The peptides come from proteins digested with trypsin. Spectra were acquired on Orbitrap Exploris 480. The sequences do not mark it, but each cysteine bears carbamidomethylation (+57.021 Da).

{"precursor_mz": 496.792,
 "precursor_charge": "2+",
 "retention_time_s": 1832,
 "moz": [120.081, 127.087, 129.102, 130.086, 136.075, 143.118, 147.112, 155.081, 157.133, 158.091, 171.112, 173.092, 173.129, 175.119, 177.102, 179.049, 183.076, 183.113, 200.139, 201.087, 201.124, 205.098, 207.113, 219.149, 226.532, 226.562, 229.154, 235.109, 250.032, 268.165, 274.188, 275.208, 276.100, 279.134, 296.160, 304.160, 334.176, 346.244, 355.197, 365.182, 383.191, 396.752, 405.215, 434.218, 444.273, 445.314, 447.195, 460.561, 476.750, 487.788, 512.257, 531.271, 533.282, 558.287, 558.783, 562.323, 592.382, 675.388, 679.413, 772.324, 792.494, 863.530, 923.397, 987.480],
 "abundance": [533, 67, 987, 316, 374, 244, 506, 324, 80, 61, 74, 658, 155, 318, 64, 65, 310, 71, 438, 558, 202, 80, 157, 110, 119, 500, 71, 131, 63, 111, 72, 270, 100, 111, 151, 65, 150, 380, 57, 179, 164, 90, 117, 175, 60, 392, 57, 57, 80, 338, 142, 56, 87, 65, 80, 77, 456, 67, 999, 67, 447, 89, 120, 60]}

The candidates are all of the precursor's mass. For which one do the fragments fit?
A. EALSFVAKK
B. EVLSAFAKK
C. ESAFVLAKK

Choice A (EALSFVAKK).

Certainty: very high
Ions assigned: 120.08 = imm. F, 129.10 = y1-H2O, 130.09 = y1-NH3, 143.12 = int. VA-CO, 147.11 = y1, 171.11 = int. VA, 173.09 = a2, 173.13 = int. LS-CO, 183.08 = b2-H2O, 183.11 = int. LS-H2O, 200.14 = int. AK, 201.09 = b2, 201.12 = int. LS, 207.11 = int. SF-CO, 235.11 = int. SF, 275.21 = y2, 296.16 = b3-H2O, 334.18 = int. SFV, 346.24 = y3, 383.19 = b4-H2O, 396.75 = y7²⁺, 405.22 = int. SFVA, 445.31 = y4, 487.79 = p-H2O²⁺, 592.38 = y5, 679.41 = y6, 792.49 = y7, 863.53 = y8